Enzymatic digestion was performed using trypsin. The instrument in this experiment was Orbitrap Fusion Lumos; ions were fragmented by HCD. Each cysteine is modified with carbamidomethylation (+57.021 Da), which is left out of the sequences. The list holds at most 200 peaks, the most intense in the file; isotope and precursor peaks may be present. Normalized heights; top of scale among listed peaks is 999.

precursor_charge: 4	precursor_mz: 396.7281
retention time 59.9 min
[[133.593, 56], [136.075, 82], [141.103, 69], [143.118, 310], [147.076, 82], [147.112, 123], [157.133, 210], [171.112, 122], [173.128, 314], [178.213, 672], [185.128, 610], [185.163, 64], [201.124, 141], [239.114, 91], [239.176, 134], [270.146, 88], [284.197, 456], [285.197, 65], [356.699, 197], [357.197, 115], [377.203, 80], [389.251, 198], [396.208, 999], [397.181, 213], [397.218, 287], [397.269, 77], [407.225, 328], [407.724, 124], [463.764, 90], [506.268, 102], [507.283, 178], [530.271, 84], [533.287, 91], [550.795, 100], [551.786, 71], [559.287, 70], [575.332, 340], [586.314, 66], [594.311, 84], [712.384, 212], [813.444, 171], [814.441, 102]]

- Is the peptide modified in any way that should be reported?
  Yes, it is modified: a diglycine remnant of ubiquitin on K12.

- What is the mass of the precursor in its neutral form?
  With 1.00728 as the proton mass, (m/z − 1.00728) × 4 = 1582.883 Da.

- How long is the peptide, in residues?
  Residue count: 13.

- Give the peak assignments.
  147.112 y1 +K
389.251 y2 +K[+114.0429]
575.332 y3 +W
712.384 y4 +H
356.699 y4^2
813.444 y5 +T
407.225 y5^2
463.764 y6^2 +L
507.283 y7^2 +S
550.795 y8^2 +S
594.311 y9^2 +S
185.128 b2 +LA
284.197 b3 +V
157.133 a2
143.118 AV-CO internal
171.112 AV internal
173.128 LS-CO internal
201.124 LS internal
239.114 TH internal
357.197 y4^2+i
407.724 y5^2+i
814.441 y5+i

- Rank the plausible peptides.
  LAVLSSSLTHWK[+114.0429]K
Estimated probability: 0.95